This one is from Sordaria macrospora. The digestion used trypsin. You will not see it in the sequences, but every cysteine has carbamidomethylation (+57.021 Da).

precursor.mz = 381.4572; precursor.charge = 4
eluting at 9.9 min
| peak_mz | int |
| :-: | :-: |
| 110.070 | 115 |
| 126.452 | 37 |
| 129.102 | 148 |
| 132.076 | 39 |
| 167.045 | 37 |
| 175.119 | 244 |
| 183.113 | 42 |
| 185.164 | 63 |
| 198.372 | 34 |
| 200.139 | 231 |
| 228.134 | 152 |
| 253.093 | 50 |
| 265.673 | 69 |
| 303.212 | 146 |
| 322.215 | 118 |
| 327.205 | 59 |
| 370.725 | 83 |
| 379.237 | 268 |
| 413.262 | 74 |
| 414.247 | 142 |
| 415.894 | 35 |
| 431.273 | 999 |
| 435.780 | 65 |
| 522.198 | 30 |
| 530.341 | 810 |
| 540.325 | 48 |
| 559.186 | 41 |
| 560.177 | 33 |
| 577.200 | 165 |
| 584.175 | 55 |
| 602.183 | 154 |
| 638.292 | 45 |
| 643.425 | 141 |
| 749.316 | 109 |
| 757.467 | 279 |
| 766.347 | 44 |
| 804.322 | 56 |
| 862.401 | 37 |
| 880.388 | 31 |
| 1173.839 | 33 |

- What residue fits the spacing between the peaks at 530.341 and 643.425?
  The distance between the peaks is 113.084, which fits the residue mass of leucine or isoleucine (L/I), 113.084.

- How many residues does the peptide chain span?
  13 residues.

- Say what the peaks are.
  175.12 [y_1], 303.21 [y_2], 431.27 [y_3], 530.34 [y_4], 265.67 [y_4^2], 643.43 [y_5], 322.22 [y_5^2], 757.47 [y_6], 379.24 [y_6^2], 435.78 [y_7^2], 766.35 [b_7], 880.39 [b_8], 413.26 [y_3-H2O], 414.25 [y_3-NH3], 370.73 [y_6-NH3^2], 749.32 [b_7-NH3], 200.14 [internal-IN-CO], 228.13 [internal-IN], 253.09 [internal-DH], 327.21 [internal-NLV], 110.07 [Imm-H]

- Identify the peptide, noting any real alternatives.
  NQDHGTINLVQKR 99%